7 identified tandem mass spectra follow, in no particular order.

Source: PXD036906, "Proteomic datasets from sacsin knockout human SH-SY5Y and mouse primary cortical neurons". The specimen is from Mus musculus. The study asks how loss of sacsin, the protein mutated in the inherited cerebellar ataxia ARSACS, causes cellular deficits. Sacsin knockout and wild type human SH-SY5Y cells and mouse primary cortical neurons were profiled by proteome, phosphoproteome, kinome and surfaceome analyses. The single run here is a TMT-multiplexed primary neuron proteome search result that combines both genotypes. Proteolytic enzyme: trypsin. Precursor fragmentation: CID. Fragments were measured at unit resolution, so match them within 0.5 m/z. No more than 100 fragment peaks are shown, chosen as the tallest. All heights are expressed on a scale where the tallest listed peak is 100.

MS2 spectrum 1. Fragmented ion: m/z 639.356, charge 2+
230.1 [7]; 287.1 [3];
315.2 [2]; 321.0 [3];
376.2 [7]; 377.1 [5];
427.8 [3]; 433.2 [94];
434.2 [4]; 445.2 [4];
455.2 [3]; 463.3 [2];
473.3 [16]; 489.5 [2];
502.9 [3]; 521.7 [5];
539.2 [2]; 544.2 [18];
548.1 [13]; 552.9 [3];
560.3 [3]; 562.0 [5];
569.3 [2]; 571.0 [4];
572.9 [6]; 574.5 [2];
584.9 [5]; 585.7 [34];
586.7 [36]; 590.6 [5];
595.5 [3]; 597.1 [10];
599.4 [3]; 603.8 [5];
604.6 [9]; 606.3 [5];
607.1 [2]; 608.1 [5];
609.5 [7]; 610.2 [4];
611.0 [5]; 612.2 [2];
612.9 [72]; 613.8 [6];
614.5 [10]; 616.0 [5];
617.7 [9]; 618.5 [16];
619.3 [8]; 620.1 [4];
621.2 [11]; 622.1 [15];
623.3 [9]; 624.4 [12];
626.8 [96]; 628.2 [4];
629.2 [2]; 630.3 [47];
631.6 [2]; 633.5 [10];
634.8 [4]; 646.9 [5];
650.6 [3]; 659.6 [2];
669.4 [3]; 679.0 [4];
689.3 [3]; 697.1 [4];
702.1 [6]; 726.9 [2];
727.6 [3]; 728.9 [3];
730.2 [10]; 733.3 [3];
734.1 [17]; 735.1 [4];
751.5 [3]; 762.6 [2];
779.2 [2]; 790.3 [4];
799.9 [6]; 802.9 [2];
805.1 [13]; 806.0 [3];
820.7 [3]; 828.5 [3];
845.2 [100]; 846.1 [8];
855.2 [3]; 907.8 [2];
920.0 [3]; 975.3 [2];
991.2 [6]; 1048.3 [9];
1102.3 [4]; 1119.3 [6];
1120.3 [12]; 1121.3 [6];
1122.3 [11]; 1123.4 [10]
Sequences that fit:
1. [TMT6plex]-GWAWDGK[TMT6plex] (prob. 99%)
Calculated mass: 1276.6970 Da
Bonds covered: 6 of 6
Precursor neutral mass: 1276.697 Da
Assignments: 845.2 [b(5)], 433.2 [y(2)], 630.3 [parent-H2O^2+], 544.2 [b(3)], 473.3 [b(2)], 805.1 [y(5)], 548.1 [y(3)], 730.2 [b(4)], 846.1 [b(5) iso1], 376.2 [y(1)], 434.2 [y(2) iso1], 445.2 [a(2)], 287.1 [b(1)], 806.0 [y(5) iso1], 455.2 [b(2)-H2O]

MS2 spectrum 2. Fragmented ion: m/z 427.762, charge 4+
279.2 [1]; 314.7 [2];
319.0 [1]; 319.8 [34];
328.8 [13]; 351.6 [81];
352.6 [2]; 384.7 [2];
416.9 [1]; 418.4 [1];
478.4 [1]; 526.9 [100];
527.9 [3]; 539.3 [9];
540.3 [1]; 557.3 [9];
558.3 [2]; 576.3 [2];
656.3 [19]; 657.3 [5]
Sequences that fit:
1. [TMT6plex]-IITVPVFHLFHR (prob. 90%)
Calculated mass: 1707.0187 Da
Bonds covered: 2 of 11
Precursor neutral mass: 1707.019 Da
Assignments: 526.9 [y(8)^2+], 351.6 [y(8)^3+], 656.3 [b(4)], 328.8 [b(4)^2+], 557.3 [b(3)], 539.3 [b(3)-H2O], 657.3 [b(4) iso1], 558.3 [b(3) iso1], 540.3 [b(3)-H2O iso1]

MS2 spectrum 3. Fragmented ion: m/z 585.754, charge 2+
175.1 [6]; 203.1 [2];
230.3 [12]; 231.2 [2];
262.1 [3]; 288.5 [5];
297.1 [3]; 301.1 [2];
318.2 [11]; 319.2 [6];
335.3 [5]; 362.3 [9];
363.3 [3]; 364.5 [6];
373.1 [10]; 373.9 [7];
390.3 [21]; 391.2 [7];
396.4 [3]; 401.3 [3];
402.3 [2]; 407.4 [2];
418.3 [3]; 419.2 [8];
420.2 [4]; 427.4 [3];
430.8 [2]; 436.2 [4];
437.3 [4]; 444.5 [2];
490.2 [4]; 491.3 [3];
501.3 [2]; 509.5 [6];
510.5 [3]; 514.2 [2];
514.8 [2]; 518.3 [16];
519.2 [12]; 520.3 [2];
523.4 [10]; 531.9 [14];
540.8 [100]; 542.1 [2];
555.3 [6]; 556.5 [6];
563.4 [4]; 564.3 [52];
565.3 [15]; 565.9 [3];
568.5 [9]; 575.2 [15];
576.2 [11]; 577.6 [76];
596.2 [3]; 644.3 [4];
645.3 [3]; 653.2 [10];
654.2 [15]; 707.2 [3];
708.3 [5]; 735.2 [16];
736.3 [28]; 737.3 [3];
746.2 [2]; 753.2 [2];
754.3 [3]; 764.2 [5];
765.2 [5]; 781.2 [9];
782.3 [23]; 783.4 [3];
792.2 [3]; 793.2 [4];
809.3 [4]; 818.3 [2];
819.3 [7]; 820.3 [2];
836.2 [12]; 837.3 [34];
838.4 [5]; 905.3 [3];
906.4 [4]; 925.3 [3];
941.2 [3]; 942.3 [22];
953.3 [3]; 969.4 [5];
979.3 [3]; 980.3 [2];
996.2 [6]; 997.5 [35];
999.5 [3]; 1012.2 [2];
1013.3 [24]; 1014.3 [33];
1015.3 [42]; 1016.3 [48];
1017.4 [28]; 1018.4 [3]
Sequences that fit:
1. [TMT6plex]-C[Carbamidomethyl]QGC[Carbamidomethyl]TC[Carbamidomethyl]R (prob. 99%)
Calculated mass: 1169.4943 Da
Bonds covered: 6 of 6
Precursor neutral mass: 1169.493 Da
Assignments: 577.6 [parent-NH3^2+], 390.3 [b(1)], 735.2 [b(4)], 518.3 [b(2)], 575.2 [b(3)], 836.2 [b(5)], 318.2 [y(5)-H2O^2+ or y(2)-NH3], 653.2 [y(5)], 362.3 [a(1)], 781.2 [y(6)], 419.2 [y(3)-NH3], 819.3 [b(5)-NH3], 175.1 [y(1)], 996.2 [b(6)], 490.2 [a(2)], 436.2 [y(3)], 979.3 [b(6)-NH3], 596.2 [y(4)], 501.3 [b(2)-NH3], 820.3 [b(5)-NH3 iso1], 980.3 [b(6)-NH3 iso1], 818.3 [b(5)-H2O]

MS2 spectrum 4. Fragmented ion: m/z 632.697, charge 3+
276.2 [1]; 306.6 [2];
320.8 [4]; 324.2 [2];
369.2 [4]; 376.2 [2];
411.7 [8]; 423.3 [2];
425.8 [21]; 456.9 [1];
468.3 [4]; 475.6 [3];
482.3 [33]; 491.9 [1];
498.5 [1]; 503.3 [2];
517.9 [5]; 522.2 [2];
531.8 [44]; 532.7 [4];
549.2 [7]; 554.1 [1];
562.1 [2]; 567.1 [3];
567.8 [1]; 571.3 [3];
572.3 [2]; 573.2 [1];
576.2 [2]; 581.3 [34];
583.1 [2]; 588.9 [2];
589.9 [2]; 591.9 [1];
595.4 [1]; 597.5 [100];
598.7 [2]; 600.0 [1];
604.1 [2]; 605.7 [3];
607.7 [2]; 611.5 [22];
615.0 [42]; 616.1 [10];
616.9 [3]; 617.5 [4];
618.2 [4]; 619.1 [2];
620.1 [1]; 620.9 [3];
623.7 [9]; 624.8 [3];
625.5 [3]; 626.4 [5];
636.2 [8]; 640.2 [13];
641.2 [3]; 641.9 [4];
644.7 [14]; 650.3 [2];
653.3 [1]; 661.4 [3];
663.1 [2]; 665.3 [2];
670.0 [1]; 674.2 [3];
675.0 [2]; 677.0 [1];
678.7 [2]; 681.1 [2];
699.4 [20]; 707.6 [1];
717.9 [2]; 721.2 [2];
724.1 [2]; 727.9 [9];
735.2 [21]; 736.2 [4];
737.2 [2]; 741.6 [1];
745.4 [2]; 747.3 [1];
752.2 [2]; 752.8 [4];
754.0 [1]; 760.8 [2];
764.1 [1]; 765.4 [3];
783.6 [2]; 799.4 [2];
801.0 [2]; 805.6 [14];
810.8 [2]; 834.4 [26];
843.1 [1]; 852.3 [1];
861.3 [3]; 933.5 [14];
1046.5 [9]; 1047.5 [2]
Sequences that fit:
1. [TMT6plex]-C[Carbamidomethyl]LHPLLVVVSC[Carbamidomethyl]LTR (prob. 99%)
Calculated mass: 1895.0688 Da
Bonds covered: 8 of 13
Precursor neutral mass: 1895.069 Da
Assignments: 531.8 [b(7)^2+], 581.3 [b(8)^2+], 482.3 [b(6)^2+], 834.4 [y(7)], 735.2 [y(6)], 425.8 [b(5)^2+], 933.5 [y(8)], 640.2 [b(3)], 1046.5 [y(9)], 636.2 [y(5)], 549.2 [y(4)], 369.2 [b(4)^2+], 618.2 [y(5)-H2O], 736.2 [y(6) iso1], 641.2 [b(3) iso1], 1047.5 [y(9) iso1]

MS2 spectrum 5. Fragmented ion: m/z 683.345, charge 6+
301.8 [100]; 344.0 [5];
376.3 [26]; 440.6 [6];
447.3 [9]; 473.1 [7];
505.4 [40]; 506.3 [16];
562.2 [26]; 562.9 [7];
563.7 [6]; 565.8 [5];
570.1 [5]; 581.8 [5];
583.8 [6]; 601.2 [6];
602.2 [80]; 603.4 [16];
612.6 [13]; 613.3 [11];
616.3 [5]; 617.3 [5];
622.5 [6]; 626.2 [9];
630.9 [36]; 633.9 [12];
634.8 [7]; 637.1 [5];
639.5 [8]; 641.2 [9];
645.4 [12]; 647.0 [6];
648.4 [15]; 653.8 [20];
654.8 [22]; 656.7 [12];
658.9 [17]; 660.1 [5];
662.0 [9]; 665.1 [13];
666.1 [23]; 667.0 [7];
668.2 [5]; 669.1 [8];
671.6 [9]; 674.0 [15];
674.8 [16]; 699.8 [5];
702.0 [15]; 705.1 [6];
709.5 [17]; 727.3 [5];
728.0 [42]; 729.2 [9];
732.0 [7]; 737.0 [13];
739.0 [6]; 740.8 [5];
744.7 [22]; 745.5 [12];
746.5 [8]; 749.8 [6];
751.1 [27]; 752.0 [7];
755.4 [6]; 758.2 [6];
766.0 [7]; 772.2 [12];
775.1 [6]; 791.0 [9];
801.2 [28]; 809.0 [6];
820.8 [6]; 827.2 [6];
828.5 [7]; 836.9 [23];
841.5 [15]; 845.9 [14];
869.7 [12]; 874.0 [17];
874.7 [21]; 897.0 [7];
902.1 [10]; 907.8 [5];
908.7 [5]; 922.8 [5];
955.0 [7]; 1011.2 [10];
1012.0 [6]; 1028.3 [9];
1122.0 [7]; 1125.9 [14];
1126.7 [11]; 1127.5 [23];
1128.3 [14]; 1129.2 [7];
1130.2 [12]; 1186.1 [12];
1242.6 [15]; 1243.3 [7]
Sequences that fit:
1. [TMT6plex]-C[Carbamidomethyl]SEGSFLLTTFPRPVTVEPMDQLDDEEGLPEK[TMT6plex] (prob. 90%)
Calculated mass: 4094.0270 Da
Bonds covered: 5 of 31
Precursor neutral mass: 4094.026 Da
Assignments: 301.8 [y(3)^2+], 602.2 [y(3)], 505.4 [y(2)], 630.9 [y(9)^2+], 376.3 [y(1)], 506.3 [y(2) iso1], 1242.6 [y(9)-H2O], 1125.9 [b(18)^2+], 645.4 [b(4)-H2O], 755.4 [y(5)-NH3]

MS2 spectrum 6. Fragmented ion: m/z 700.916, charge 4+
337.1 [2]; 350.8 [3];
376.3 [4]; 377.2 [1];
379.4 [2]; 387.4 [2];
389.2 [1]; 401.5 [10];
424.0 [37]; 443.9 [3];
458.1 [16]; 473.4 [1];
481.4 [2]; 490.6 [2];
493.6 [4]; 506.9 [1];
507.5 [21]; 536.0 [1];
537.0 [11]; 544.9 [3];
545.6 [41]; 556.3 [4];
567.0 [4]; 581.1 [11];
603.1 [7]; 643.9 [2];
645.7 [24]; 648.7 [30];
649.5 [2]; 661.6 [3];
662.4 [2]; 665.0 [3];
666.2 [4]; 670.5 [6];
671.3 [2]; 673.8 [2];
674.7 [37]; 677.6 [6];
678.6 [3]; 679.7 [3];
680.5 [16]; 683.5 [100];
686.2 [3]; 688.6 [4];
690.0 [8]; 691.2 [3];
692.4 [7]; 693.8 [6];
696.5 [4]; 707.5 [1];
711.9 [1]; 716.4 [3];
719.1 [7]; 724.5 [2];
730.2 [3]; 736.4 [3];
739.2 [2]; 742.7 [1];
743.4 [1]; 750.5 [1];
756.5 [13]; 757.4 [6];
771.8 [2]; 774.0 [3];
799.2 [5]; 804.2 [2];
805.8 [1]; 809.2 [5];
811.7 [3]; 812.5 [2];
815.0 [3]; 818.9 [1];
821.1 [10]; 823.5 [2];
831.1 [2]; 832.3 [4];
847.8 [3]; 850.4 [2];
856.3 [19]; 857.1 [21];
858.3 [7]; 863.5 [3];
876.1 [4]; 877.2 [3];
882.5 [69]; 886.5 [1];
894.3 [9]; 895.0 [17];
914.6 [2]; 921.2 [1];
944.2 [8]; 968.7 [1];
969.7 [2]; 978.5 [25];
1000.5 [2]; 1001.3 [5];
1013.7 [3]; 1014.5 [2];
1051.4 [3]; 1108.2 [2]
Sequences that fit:
1. [TMT6plex]-K[TMT6plex]LTLVFEFC[Carbamidomethyl]DQDLK[TMT6plex]K[TMT6plex] (prob. 99%)
Calculated mass: 2799.6380 Da
Bonds covered: 8 of 14
Precursor neutral mass: 2799.635 Da
Assignments: 545.6 [y(5)^2+], 424.0 [y(3)^2+], 978.5 [b(12)^2+], 645.7 [b(7)^2+], 507.5 [b(5)^2+], 856.3 [b(10)^2+], 458.1 [b(4)^2+], 756.5 [y(8)^2+], 581.1 [b(6)^2+], 401.5 [b(3)^2+], 821.1 [y(9)^2+], 894.3 [y(10)^2+], 944.2 [y(11)^2+], 376.3 [y(1)], 1013.7 [b(5)], 1014.5 [b(5) iso1], 377.2 [y(1) iso1]

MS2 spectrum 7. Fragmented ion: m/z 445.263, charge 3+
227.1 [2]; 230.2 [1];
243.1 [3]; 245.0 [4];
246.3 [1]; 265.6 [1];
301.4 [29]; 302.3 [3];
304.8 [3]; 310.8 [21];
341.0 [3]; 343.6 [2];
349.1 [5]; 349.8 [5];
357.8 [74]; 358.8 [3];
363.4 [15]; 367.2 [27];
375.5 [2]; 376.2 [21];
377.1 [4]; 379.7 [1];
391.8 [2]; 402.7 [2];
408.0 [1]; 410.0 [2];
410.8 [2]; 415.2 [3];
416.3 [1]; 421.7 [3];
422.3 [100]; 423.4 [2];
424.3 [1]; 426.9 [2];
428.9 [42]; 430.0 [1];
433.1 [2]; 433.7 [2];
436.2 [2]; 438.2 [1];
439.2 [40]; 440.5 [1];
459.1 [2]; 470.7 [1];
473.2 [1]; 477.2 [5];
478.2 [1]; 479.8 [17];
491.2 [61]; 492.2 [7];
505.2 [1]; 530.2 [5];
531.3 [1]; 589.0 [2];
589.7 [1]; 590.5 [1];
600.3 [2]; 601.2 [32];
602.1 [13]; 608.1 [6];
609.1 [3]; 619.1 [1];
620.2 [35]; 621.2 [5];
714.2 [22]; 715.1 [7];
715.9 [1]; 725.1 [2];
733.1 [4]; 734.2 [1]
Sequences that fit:
1. [TMT6plex]-TQAALEDK[TMT6plex] (prob. 99%)
Calculated mass: 1332.7655 Da
Bonds covered: 5 of 7
Precursor neutral mass: 1332.767 Da
Assignments: 422.3 [b(6)^2+], 357.8 [b(5)^2+], 491.2 [y(2)], 439.2 [parent-H2O^3+], 620.2 [y(3)], 601.2 [b(4)], 301.4 [b(4)^2+], 367.2 [y(4)^2+], 714.2 [b(5)], 376.2 [y(1)], 310.8 [y(3)^2+], 479.8 [b(7)^2+], 602.1 [b(4) iso1], 715.1 [b(5) iso1], 492.2 [y(2) iso1], 530.2 [b(3)], 621.2 [y(3) iso1], 733.1 [y(4)], 377.1 [y(1) iso1], 402.7 [y(5)^2+], 531.3 [b(3) iso1], 734.2 [y(4) iso1]